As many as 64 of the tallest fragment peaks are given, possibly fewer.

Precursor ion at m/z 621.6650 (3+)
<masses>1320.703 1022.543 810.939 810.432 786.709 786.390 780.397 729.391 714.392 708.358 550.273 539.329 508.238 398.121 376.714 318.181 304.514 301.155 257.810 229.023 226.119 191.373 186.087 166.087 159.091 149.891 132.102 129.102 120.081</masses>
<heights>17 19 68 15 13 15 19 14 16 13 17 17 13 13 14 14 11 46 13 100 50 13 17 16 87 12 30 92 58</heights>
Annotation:
  132.102 y1
  318.181 y2
  129.102 b2²⁺
  780.397 b6
  1022.543 b8
  1320.703 b11
  120.081 F immonium
  159.091 W immonium
Top hit: KKDNFFIELGQPQWL, 90%
Mods: none
Calculated mass: 1861.9727 Da
Error: +0.3 ppm
Matched intensity: 40%
Bond coverage: 6 of 14
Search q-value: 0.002
Source protein: Sodium/calcium exchanger 2 (SLC8A2, Q9UPR5)
Protein positions: 603-617
Residues whose order the peaks leave open: D3-F6, I7-E8, L9-Q11, P12-Q13

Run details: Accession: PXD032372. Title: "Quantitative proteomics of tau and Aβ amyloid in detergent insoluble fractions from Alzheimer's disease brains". The analysed material came from Homo sapiens. 1% sarkosyl extraction of frontal cortex, 100,000g pellet, trypsin or Lys-N digestion, stable isotope labelled standards, label-free LC-MS/MS on Orbitrap. Sample details: material: frontal cortex; clinical group: Alzheimer's disease. Proteolytic enzyme: Lys-N. Note that the data were acquired on Orbitrap Eclipse with HCD fragmentation.